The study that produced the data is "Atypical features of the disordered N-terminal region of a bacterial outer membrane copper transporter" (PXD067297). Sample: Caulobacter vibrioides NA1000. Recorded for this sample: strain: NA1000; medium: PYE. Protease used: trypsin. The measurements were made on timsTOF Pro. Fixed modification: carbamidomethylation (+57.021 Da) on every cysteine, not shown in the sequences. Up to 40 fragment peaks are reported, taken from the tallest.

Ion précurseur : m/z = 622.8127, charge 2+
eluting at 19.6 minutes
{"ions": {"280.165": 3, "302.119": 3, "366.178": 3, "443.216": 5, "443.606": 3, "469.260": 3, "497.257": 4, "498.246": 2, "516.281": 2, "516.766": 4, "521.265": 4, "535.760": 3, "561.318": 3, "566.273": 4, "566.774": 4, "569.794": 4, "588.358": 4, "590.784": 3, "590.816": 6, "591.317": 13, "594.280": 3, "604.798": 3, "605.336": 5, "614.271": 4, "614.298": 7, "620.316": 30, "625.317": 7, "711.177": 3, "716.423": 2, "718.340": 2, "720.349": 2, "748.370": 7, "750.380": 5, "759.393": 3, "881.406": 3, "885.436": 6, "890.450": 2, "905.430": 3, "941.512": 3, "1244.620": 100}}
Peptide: IM(+15.99)VHQPSGGFR, probability 99%
Modified residues: oxidation on M2
Monoisotopic mass: 1243.6132 Da
Precursor mass error: -1.9 ppm
Explained intensity: 70%
Bonds covered: 5 of 10
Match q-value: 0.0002
Precursor neutral mass: 1243.611 Da
Fragment assignments:
y7-NH3 2+	366.18
y8 2+	443.22
a4	469.26
b4	497.26
b10 2+	535.76
b5-CH4SO	561.32
y10 2+	566.27
y10 2+ isotope	566.77
parent-CH4SO 2+	590.82
parent-NH3 2+	614.30
y6	620.32
b5	625.32
y7	748.37
y8	885.44
b9-H2O	905.43
parent	1244.62